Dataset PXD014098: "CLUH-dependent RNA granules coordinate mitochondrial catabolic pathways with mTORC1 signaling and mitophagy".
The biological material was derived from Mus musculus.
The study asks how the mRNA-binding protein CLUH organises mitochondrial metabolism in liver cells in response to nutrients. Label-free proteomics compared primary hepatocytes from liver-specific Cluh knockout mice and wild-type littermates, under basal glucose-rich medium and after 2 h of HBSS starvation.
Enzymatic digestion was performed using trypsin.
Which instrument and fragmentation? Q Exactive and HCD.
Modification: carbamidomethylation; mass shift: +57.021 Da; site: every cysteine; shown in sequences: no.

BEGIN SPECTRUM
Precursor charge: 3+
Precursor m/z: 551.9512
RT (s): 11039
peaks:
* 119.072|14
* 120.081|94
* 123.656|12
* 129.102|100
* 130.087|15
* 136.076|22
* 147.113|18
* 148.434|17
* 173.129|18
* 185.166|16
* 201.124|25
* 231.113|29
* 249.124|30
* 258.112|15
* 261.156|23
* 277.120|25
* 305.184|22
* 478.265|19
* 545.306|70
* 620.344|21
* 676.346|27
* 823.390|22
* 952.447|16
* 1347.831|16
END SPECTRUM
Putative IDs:
1) EFLSLLQM(ox)MGQVNK	fairly confident, 85%
Explained intensity: 68% | Cleavages seen: 6 of 13 | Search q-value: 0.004 | From protein: Cytochrome P450 2A12 (Cyp2a12, P56593) | Organism: Mus musculus | Precursor neutral mass: 1652.832 Da | Order not fixed by the main ion series: E1-F2, L3-Q7, G10-V12
Peak assignments:
- y1-H2O, 129.102
- imm F, 120.081
- y5, 545.306
- a2, 249.124
- y6, 676.346
- int. LS, 201.124
- b2, 277.120
- y2, 261.156
- y7, 823.390
- int. LS-CO, 173.129
- y1, 147.113
- y1-NH3, 130.087